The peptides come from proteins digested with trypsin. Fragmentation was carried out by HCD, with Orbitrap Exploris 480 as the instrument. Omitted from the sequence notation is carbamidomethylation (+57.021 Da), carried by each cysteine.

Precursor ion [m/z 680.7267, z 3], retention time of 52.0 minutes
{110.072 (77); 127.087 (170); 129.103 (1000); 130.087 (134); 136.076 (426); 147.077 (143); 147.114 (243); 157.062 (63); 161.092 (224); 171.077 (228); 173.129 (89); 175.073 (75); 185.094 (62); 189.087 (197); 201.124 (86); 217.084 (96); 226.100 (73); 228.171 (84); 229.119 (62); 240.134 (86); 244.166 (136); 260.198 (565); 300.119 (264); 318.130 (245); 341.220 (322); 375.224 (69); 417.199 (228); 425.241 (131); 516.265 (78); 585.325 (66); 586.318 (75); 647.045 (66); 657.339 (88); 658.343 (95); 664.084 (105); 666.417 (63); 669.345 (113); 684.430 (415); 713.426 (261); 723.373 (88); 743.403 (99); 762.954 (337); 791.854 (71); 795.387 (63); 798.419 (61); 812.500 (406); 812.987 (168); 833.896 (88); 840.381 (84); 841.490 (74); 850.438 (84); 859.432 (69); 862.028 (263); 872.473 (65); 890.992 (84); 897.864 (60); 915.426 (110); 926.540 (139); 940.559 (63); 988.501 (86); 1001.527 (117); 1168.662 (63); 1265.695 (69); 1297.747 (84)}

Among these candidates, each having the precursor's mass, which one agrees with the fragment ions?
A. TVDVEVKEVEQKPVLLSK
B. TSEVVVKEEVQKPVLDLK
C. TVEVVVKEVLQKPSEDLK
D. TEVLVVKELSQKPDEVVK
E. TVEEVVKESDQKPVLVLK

It is B, TSEVVVKEEVQKPVLDLK. The b and y ion matches total 2 for A, 17 for B, 5 for C, 2 for D and 6 for E.

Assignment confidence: 99%
Fragment assignments: 129.103 is y1-H2O; 260.198 is y2; 684.430 is y6; 812.500 is y14(2+); 762.954 is y13(2+); 300.119 is b3-H2O; 862.028 is y15(2+); 713.426 is y12(2+); 318.130 is b3; 147.114 is y1; 417.199 is b4; 171.077 is b2-H2O; 161.092 is a2; 189.087 is b2; 926.540 is y16(2+); 130.087 is y1-NH3; 425.241 is int(PVLD); 1001.527 is b9; 217.084 is int(SE); 201.124 is int(EV-CO); 228.171 is int(VK); 890.992 is b16(2+); 1297.747 is y11; 516.265 is b5; 375.224 is y3; 647.045 is y17(3+); 872.473 is b8; 666.417 is y6-H2O; 229.119 is int(EV)